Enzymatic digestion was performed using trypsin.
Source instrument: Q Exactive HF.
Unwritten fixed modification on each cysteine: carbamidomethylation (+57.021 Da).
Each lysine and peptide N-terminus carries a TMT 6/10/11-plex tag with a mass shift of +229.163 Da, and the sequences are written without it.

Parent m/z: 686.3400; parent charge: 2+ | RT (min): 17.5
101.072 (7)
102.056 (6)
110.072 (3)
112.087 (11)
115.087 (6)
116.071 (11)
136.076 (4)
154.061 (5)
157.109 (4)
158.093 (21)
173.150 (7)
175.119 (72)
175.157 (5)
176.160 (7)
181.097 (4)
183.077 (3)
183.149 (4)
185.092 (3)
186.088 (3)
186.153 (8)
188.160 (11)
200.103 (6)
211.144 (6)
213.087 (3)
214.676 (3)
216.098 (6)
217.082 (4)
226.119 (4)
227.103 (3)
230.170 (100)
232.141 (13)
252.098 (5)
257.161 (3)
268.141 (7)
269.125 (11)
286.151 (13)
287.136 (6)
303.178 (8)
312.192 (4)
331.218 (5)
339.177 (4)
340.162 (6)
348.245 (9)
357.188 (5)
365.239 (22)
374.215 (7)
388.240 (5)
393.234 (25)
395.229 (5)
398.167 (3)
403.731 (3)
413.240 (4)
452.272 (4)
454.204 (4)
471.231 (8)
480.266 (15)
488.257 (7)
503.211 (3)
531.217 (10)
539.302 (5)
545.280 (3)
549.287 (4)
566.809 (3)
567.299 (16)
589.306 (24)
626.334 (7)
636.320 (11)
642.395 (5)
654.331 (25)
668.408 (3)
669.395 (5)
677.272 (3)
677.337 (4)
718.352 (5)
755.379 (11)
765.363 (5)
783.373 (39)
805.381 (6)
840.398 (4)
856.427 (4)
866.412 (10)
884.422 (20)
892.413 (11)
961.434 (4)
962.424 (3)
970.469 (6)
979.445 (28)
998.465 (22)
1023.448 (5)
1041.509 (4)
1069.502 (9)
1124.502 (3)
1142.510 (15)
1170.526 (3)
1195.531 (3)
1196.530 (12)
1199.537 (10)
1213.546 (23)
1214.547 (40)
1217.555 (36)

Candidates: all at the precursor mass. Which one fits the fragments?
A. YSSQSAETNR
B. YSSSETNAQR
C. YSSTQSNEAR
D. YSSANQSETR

YSSSETNAQR, candidate B. Matching the b and y ions to the spectrum gives 7 for A, 17 for B, 7 for C and 7 for D.

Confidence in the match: 99%
Fragment ions:
imm Q	101.072
imm E	102.056
imm R-NH3	112.087
imm Y	136.076
y1-H2O+	157.109
y1-NH3+	158.093
y1+	175.119
internal NA	186.088
internal AQ	200.103
internal TN	216.098
internal SE	217.082
cleaved tag	230.170
internal TNA-H2O	269.125
y2-NH3+	286.151
internal TNA	287.136
y2+	303.178
y3-NH3+	357.188
a1+	365.239
y3+	374.215
b1+	393.234
a2+	452.272
y4-NH3+	471.231
b2+	480.266
y4+	488.257
a3+	539.302
b3-H2O+	549.287
b3+	567.299
y5+	589.306
a4+	626.334
b4-H2O+	636.320
b4+	654.331
p-H2O++	677.337
y6+	718.352
a5+	755.379
b5-H2O+	765.363
b5+	783.373
y7+	805.381
a6+	856.427
b6-H2O+	866.412
b6+	884.422
y8+	892.413
y9-H2O+	961.434
y9-NH3+	962.424
a7+	970.469
y9+	979.445
b7+	998.465
a8+	1041.509
b8+	1069.502